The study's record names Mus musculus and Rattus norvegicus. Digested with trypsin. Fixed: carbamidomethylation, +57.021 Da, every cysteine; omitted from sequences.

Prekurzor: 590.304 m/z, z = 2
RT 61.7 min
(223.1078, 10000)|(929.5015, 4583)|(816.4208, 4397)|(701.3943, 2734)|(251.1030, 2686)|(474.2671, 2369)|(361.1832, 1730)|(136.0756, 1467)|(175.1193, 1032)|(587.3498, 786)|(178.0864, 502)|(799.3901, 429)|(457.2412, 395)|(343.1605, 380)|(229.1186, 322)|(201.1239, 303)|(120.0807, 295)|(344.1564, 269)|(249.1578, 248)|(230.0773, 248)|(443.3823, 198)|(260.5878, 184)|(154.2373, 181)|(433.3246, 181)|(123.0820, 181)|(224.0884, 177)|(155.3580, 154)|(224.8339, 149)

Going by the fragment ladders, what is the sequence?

The precursor sits at m/z 590.304 with charge 2+, so the neutral mass is 1178.593 Da.

y series, read from the C-terminus, starting from water plus a proton (19.018):
y1 175.1193: +156.1015 = R
y(n) 361.1832: +186.0639 = a gap (could be W, or A + D, or E + G, in either order)
y(n) 474.2671: +113.0839 = L/I
y(n) 587.3498: +113.0827 = L/I
y(n) 701.3943: +114.0445 = N
y(n) 816.4208: +115.0265 = D
y(n) 929.5015: +113.0807 = L/I
Beyond the last y ion, up to the whole peptide (MH+): 250.10 = a gap (could be S + Y, in either order)

From these steps alone: [250.10]LDNLL[186.0639]R. Read L as L or I.

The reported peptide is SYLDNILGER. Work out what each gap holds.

The gap of 250.10 is SY, calculated 250.095.
The gap of 186.0639 is GE, calculated 186.064.
Calculated mass 1178.593 Da; observed 1178.593 Da.

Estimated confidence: almost certain, 99%
Peaks accounted for:
175.12	y_1
361.18	y_3
474.27	y_4
587.35	y_5
701.39	y_6
816.42	y_7
929.50	y_8
251.10	b_2
344.16	y_3-NH3
457.24	y_4-NH3
799.39	y_7-NH3
223.11	a_2
201.12	internal-LD-CO
229.12	internal-LD
230.08	internal-DN
343.16	internal-LDN
136.08	imm. Y